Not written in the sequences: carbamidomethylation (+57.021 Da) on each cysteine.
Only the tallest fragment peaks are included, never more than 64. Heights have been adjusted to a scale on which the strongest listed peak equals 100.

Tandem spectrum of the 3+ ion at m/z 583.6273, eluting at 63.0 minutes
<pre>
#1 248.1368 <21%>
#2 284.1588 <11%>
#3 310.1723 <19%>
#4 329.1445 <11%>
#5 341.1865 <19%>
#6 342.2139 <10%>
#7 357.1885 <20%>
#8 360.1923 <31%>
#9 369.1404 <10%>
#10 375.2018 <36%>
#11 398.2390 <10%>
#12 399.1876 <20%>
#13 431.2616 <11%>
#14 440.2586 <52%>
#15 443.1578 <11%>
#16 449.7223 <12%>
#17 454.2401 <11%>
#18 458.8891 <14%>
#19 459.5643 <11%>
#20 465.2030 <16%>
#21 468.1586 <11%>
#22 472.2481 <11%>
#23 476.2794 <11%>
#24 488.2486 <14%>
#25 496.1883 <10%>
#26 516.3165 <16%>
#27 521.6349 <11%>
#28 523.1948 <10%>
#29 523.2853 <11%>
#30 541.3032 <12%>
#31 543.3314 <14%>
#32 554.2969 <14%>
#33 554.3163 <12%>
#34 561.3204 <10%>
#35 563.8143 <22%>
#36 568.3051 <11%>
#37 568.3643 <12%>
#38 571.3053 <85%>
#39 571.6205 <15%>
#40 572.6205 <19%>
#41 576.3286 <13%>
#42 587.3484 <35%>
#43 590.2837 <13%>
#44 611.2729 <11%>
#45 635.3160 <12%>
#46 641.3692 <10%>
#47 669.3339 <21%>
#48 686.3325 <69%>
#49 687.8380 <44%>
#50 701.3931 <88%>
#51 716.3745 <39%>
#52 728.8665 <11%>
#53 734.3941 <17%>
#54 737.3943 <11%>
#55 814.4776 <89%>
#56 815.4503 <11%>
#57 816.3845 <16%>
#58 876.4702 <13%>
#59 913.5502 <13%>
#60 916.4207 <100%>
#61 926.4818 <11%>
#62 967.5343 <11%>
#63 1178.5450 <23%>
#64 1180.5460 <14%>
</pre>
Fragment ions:
y3 +GHK	341.19
y4 +V	440.26
y5 +M	571.31
y6 +N(deam)	686.33
y8 +TE	916.42
y10 +YV	1178.55
y12²⁺ +PV	687.84
b3 +QFV	375.20
b4 +P	472.25
b6 +VY	734.39
y7-H2O²⁺	399.19
y13-NH3²⁺	728.87
b3-H2O	357.19
b4-H2O	454.24
b5-NH3	554.30
b6-H2O	716.37
b7-H2O	815.45
a2	248.14
internal PVY	360.19
Candidates:
  QFVPVYVTEN(deam)MVGHK (firm, 99%)
Modified residues: deamidation on N10
Monoisotopic mass: 1747.8603 Da
Matched intensity: 46%
Bond coverage: 9 of 14
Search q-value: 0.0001
From protein: Small ribosomal subunit protein uS19 (rpsS, A5FMZ6)
Residues: 56-70
Precursor neutral mass: 1747.860 Da
Order not shown by the fragments: Q1-V3, T8-E9, G13-K15

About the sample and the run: The material is from Flavobacterium johnsoniae. Sample conditions: medium: CYE medium. The digest was prepared with trypsin. The instrument used was timsTOF Pro.